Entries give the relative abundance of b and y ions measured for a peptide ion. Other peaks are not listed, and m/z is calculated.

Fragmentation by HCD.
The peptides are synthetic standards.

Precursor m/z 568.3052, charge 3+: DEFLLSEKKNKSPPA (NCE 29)
187.108 / 0.283 = y2,
245.077 / 0.695 = b2,
284.160 / 0.495 = y3,
371.193 / 0.061 = y4,
392.145 / 0.271 = b3,
435.264 / 0.084 = y8^2+,
499.287 / 0.024 = y5,
499.785 / 0.033 = y9^2+,
505.229 / 0.062 = b4,
543.301 / 0.364 = y10^2+,
599.843 / 0.705 = y11^2+,
613.330 / 0.034 = y6,
618.313 / 0.023 = b5,
656.385 / 0.637 = y12^2+,
710.378 / 0.023 = b12^2+,
729.919 / 1.000 = y13^2+,
741.425 / 0.042 = y7,
758.904 / 0.035 = b13^2+,
794.441 / 0.025 = y14^2+,
1085.595 / 0.025 = y10

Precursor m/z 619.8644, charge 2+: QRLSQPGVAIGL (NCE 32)
132.102 / 0.067 = y1,
189.123 / 0.179 = y2,
285.167 / 0.027 = b2,
302.207 / 0.119 = y3,
355.701 / 0.025 = b6^2+,
373.245 / 0.039 = y4,
384.212 / 0.343 = b7^2+,
398.251 / 0.014 = b3,
433.746 / 0.572 = b8^2+,
469.264 / 0.373 = b9^2+,
485.283 / 0.040 = b4,
525.806 / 0.022 = b10^2+,
554.317 / 0.023 = b11^2+,
613.342 / 0.480 = b5,
626.387 / 0.128 = y7,
710.394 / 0.007 = b6,
767.416 / 0.300 = b7,
866.484 / 0.367 = b8,
937.521 / 1.000 = b9,
1050.605 / 0.120 = b10,
1107.627 / 0.053 = b11

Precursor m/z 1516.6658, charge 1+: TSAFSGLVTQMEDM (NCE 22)
664.330 / 0.436 = b7,
754.275 / 0.658 = y6,
763.398 / 1.000 = b8,
864.446 / 0.391 = b9,
992.505 / 0.556 = b10,
1123.545 / 0.707 = b11,
1252.588 / 0.647 = b12,
1367.615 / 0.792 = b13

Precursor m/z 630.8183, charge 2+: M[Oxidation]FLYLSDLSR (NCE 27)
175.119 / 0.030 = y1,
262.151 / 0.043 = y2,
295.111 / 0.731 = b2,
345.693 / 0.001 = y6^2+,
375.235 / 0.108 = y3,
408.195 / 0.950 = b3,
427.224 / 0.008 = y7^2+,
483.766 / 0.012 = y8^2+,
490.262 / 0.082 = y4,
557.301 / 0.002 = y9^2+,
571.258 / 0.118 = b4,
577.294 / 0.465 = y5,
684.343 / 0.029 = b5,
690.378 / 0.574 = y6,
771.375 / 0.004 = b6,
853.441 / 1.000 = y7,
886.401 / 0.005 = b7,
966.525 / 0.537 = y8,
999.486 / 0.003 = b8,
1113.594 / 0.072 = y9

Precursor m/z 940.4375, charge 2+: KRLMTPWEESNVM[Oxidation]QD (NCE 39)
134.045 / 0.577 = y1,
262.103 / 0.961 = y2,
285.203 / 0.598 = b2,
409.139 / 1.000 = y3,
457.257 / 0.295 = b7^2+,
521.779 / 0.297 = b8^2+,
529.328 / 0.528 = b4,
586.300 / 0.278 = b9^2+,
630.376 / 0.934 = b5,
913.508 / 0.862 = b7,
1042.550 / 0.958 = b8,
1171.593 / 0.553 = b9,
1372.668 / 0.984 = b11

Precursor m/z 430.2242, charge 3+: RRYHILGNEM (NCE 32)
150.058 / 1.000 = y1,
307.169 / 0.061 = b4^2+,
363.712 / 0.068 = b5^2+,
420.254 / 0.045 = b6^2+,
448.764 / 0.081 = b7^2+,
505.786 / 0.412 = b8^2+,
570.307 / 0.149 = b9^2+,
613.332 / 0.148 = b4

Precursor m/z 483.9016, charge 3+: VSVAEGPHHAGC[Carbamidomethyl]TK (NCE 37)
147.113 / 0.280 = y1,
187.108 / 1.000 = b2,
248.160 / 0.375 = y2,
286.176 / 0.018 = b3,
337.158 / 0.091 = y6^2+,
357.213 / 0.016 = b4,
405.687 / 0.361 = y7^2+,
408.191 / 0.128 = y3,
454.214 / 0.217 = y8^2+,
465.213 / 0.514 = y4,
482.725 / 0.792 = y9^2+,
536.250 / 0.675 = y5,
547.246 / 0.207 = y10^2+,
582.764 / 0.966 = y11^2+,
632.299 / 0.261 = y12^2+,
673.309 / 0.944 = y6,
675.815 / 0.259 = y13^2+,
810.368 / 0.248 = y7,
907.420 / 0.240 = y8,
964.442 / 0.399 = y9,
1093.484 / 0.159 = y10,
1164.521 / 0.245 = y11

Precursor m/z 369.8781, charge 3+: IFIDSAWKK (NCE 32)
147.113 / 0.139 = y1,
261.160 / 0.188 = b2,
275.208 / 0.248 = y2,
310.182 / 0.029 = y5^2+,
367.695 / 0.041 = y6^2+,
424.237 / 0.098 = y7^2+,
461.287 / 0.198 = y3,
497.771 / 0.084 = y8^2+,
532.324 / 0.082 = y4,
619.356 / 0.281 = y5,
734.383 / 1.000 = y6,
847.467 / 0.141 = y7

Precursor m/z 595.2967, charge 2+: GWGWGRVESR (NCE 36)
175.119 / 0.379 = y1,
244.108 / 0.377 = b2,
262.151 / 1.000 = y2,
301.130 / 0.099 = b3,
391.194 / 0.077 = y3,
445.236 / 0.033 = y7^2+,
473.746 / 0.097 = y8^2+,
490.262 / 0.163 = y4,
566.786 / 0.039 = y9^2+,
700.331 / 0.101 = b6,
799.400 / 0.037 = b7,
928.442 / 0.471 = b8,
946.485 / 0.081 = y8,
1015.474 / 0.051 = b9

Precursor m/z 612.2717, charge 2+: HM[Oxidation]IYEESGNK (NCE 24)
147.113 / 0.121 = y1,
261.156 / 0.064 = y2,
285.102 / 0.734 = b2,
318.177 / 0.107 = y3,
398.186 / 0.205 = b3,
405.209 / 0.314 = y4,
534.252 / 0.141 = y5,
543.742 / 0.180 = y9^2+,
561.249 / 0.078 = b4,
663.294 / 0.072 = y6,
690.292 / 0.126 = b5,
819.334 / 0.236 = b6,
826.358 / 0.342 = y7,
906.366 / 0.079 = b7,
939.442 / 1.000 = y8,
963.388 / 0.079 = b8,
1077.431 / 0.139 = b9,
1086.477 / 0.695 = y9

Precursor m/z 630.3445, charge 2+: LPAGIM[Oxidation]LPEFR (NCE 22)
175.119 / 0.196 = y1,
211.144 / 0.306 = b2,
282.181 / 0.186 = b3,
322.187 / 0.294 = y2,
339.203 / 0.138 = b4,
452.287 / 0.113 = b5,
525.276 / 0.158 = y9^2+,
548.283 / 0.256 = y4,
573.802 / 1.000 = y10^2+,
599.322 / 0.181 = b6,
808.402 / 0.219 = y6,
938.502 / 0.163 = b9,
978.508 / 0.134 = y8,
1049.545 / 0.192 = y9

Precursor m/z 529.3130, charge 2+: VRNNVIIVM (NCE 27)
150.058 / 0.237 = y1,
249.127 / 0.374 = y2,
292.169 / 0.078 = b5^2+,
348.711 / 0.169 = b6^2+,
362.211 / 0.023 = y3,
405.253 / 0.128 = b7^2+,
454.787 / 0.024 = b8^2+,
484.263 / 0.024 = b4,
583.331 / 0.184 = b5,
696.415 / 0.614 = b6,
809.499 / 1.000 = b7,
908.568 / 0.249 = b8